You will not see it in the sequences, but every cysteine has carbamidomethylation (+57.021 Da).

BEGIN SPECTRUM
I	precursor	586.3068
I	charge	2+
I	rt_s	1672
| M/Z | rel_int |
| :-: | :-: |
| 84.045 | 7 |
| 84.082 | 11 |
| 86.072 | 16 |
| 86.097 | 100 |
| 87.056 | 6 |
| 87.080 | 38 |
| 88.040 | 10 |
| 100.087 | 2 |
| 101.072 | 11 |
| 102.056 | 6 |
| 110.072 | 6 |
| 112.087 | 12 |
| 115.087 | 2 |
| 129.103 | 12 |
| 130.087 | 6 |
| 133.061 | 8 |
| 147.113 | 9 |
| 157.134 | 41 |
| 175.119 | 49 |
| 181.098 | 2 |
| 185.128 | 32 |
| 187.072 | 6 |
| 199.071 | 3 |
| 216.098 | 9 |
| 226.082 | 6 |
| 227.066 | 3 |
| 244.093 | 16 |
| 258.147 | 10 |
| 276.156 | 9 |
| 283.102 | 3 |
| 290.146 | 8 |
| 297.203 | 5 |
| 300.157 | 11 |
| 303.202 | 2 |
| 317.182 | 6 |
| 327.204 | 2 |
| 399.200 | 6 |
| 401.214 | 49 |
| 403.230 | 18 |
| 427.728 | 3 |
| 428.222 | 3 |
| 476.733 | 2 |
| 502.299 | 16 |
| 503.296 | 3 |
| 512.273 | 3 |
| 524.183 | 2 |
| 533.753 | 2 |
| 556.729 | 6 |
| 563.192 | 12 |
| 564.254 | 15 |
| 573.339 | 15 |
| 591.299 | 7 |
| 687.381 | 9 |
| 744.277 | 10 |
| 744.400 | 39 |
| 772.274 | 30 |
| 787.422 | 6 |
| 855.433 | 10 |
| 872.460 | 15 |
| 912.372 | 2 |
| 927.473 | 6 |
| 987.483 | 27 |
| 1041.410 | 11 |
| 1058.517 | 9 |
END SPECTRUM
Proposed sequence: LADQGNAVLDR [99%]
Precursor mass error: -0.2 ppm | Intensity explained: 58% | Bonds covered: 10 of 10 | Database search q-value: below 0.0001 | From protein: HI0933 family protein (Pden_1232, A1B1E3) | Location: 311-321 | Observed mass: 1170.599 Da | Order not fixed by the main ion series: none
Annotation:
  86.097 L/I immonium
  175.119 y1
  157.134 a2
  744.400 y7
  185.128 b2
  987.483 y9
  403.230 y3
  244.093 int(DQ)
  502.299 y4
  872.460 y8
  573.339 y5
  112.087 R-NH3 immonium
  101.072 Q immonium
  300.157 b3
  88.040 D immonium
  855.433 y8-NH3
  687.381 y6
  1058.517 y10
  216.098 int(DQ-CO)
  290.146 y2
  84.045 Q-NH3 immonium
  87.056 N immonium
  187.072 int(AD)
  427.728 y8-H2O^2+

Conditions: Sampled organism(s): Paracoccus denitrificans PD1222. Experimental condition: strain: PD1222; material: cells; time: mid-exponential phase; extract: SDS lysate, tryptic peptides (SP3). Enzymatic digestion was performed using trypsin. Instrument for these spectra: Q Exactive.